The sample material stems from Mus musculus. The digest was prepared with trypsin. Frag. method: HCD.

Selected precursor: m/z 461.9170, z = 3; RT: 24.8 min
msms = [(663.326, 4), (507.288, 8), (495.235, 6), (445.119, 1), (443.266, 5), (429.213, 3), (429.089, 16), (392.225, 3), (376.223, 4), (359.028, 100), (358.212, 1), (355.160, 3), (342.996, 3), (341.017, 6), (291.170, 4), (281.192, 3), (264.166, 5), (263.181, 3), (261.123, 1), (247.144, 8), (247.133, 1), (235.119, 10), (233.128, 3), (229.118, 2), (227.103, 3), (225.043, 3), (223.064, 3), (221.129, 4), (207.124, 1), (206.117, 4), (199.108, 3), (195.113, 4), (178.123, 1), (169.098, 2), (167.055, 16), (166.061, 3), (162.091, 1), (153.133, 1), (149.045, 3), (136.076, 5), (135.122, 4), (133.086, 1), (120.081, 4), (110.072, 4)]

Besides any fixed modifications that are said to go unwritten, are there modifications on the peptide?
Yes. Present: a heavy SILAC label on K12.

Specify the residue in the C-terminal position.
Lysine, i.e. K.

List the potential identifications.
PHPYPALTPEQK(+6.02)
Estimated confidence: 99%

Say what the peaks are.
imm H 110.072, y1-H2O 135.122, imm Y 136.076, y1 153.133, a2 207.124, b2 235.119, y2-H2O 263.181, y2-NH3 264.166, y2 281.192, y3-H2O 392.225, b4 495.235, y4 507.288, b6 663.326

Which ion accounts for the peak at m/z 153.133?
Peak at m/z 153.133, assigned y1: the last residue (K), charge 1+.